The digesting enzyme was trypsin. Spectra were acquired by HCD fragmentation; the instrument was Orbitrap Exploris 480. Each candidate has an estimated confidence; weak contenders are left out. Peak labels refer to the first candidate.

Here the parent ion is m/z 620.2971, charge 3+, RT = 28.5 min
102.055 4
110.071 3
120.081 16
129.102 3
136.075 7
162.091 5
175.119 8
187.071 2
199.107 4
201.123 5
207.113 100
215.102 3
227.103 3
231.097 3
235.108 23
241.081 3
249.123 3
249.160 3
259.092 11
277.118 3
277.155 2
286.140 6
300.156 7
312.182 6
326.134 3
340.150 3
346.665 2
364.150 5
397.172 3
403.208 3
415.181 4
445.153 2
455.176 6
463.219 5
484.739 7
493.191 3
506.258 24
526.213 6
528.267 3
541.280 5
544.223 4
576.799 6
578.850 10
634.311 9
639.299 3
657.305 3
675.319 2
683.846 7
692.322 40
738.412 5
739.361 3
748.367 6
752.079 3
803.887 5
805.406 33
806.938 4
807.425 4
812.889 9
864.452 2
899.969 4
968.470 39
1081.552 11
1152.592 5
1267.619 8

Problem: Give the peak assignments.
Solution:
| m/z | ion |
|---|---|
| 175.12 | y1 |
| 506.26 | y4 |
| 692.32 | y6 |
| 346.67 | y6++ |
| 805.41 | y7 |
| 403.21 | y7++ |
| 968.47 | y8 |
| 484.74 | y8++ |
| 1081.55 | y9 |
| 541.28 | y9++ |
| 1152.59 | y10 |
| 576.80 | y10++ |
| 1267.62 | y11 |
| 634.31 | y11++ |
| 683.85 | y12++ |
| 748.37 | y13++ |
| 812.89 | y14++ |
| 235.11 | b2 |
| 364.15 | b3 |
| 493.19 | b4 |
| 739.36 | y13-H2O++ |
| 803.89 | y14-H2O++ |
| 207.11 | a2 |
| 187.07 | int. DA |
| 215.10 | int. VD |
| 231.10 | int. EE-CO |
| 241.08 | int. EE-H2O |
| 249.12 | int. FE-CO |
| 249.16 | int. LY-CO |
| 259.09 | int. EE |
| 277.12 | int. FE |
| 277.16 | int. LY |
| 286.14 | int. VDA |
| 300.16 | int. DAL |
| 415.18 | int. EVDA |
| 463.22 | int. DALY |
| 102.06 | immonium E |
| 110.07 | immonium H |
| 120.08 | immonium F |
| 136.08 | immonium Y |

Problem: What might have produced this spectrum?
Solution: SFEEVDALYIADGHHR
Posterior probability: 0.99

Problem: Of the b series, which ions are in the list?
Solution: b2, b3 and b4.

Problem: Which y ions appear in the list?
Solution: y1, y4, y6, y7, y8, y9, y10, y11, y12, y13 and y14.

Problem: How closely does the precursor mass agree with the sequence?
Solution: +2.6 ppm, based on a calculated m/z of 620.2955.

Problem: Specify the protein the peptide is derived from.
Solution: DUF1015 domain-containing protein (Amuc_0704, B2UQ06), residues 198 to 213.